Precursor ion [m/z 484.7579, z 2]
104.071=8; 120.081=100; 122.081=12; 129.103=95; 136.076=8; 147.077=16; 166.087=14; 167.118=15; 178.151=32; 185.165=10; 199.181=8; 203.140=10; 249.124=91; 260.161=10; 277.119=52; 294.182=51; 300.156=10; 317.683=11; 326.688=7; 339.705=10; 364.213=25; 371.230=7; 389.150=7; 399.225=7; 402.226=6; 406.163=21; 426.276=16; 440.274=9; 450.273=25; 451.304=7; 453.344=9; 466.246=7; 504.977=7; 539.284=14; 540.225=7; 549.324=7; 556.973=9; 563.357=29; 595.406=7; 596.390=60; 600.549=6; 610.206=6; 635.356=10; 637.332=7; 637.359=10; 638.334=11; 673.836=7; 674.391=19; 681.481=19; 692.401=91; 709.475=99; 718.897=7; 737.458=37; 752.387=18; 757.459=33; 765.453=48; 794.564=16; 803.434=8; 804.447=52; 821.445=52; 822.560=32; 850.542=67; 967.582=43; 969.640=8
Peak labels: 120.081: Imm-F | 692.401: y_6 | 249.124: a_2 | 277.119: b_2 | 821.445: y_7 | 294.182: y_2 | 563.357: y_5 | 450.273: y_4 | 406.163: b_3 | 674.391: y_6-H2O | 166.087: y_1 | 300.156: internal ELG | 803.434: b_7 | 399.225: internal ELGV
Candidates:
1) FEELGVKF	0.99
Mods: none | Calculated monoisotopic mass: 967.5015 Da | Precursor mass error: -0.2 ppm | Cleavages seen: 6 of 7 | Species: Homo sapiens | Order not fixed by the main ion series: G5-V6

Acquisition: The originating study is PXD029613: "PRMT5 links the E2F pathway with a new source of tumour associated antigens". This sample is of Homo sapiens origin. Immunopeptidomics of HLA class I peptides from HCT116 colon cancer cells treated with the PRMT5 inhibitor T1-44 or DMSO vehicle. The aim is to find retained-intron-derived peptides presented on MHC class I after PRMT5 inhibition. HLA class I complexes immunoprecipitated with W6/32 antibody, eluted with acetic acid, peptides separated on ProSwift RP-1S into two pooled fractions (even/odd), label-free, Orbitrap Fusion Lumos. Experimental condition: strain: HCT116; material: colon cancer cells. Sample preparation did not include digestion with a protease. Mass spectrometer: Orbitrap Fusion Lumos.